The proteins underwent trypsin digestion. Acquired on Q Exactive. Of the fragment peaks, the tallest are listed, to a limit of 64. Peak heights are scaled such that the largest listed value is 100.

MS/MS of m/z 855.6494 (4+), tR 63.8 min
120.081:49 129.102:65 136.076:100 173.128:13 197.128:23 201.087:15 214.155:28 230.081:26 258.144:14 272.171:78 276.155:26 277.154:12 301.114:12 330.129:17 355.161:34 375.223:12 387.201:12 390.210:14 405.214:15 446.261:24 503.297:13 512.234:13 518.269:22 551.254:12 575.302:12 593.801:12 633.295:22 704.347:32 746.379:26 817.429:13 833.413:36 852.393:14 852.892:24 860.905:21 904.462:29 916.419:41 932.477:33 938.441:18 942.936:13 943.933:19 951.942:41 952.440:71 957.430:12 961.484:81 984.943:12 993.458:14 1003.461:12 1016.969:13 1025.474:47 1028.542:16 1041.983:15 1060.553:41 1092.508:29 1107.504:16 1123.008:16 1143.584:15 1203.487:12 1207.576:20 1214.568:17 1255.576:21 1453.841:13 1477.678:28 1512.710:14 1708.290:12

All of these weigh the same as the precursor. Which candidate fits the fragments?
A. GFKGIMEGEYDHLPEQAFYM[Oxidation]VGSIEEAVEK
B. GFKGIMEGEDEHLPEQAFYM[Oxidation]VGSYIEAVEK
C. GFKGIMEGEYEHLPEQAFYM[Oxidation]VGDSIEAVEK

Choose A, GFKGIMEGEYDHLPEQAFYM[Oxidation]VGSIEEAVEK. How many b and y ions does each candidate match? 17 for A, 6 for B and 7 for C.

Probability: 0.99
Explained peaks: 120.081 is imm(F), 129.102 is y1-18, 136.076 is imm(Y), 201.087 is int. EA, 258.144 is y2-18, 276.155 is y2, 330.129 is int. EEA, 355.161 is int. PEQ, 375.223 is y3, 390.210 is b4, 446.261 is y4, 503.297 is b5, 575.302 is y5, 704.347 is y6, 817.429 is y7, 852.393 is b15^2, 852.892 is b15^2 M+1, 904.462 is y8, 916.419 is b16^2, 942.936 is b17-18^2, 951.942 is b17^2, 952.440 is b17^2 M+1, 961.484 is y9, 1025.474 is b18^2, 1060.553 is y10, 1143.584 is y11-64, 1207.576 is y11, 1477.678 is b13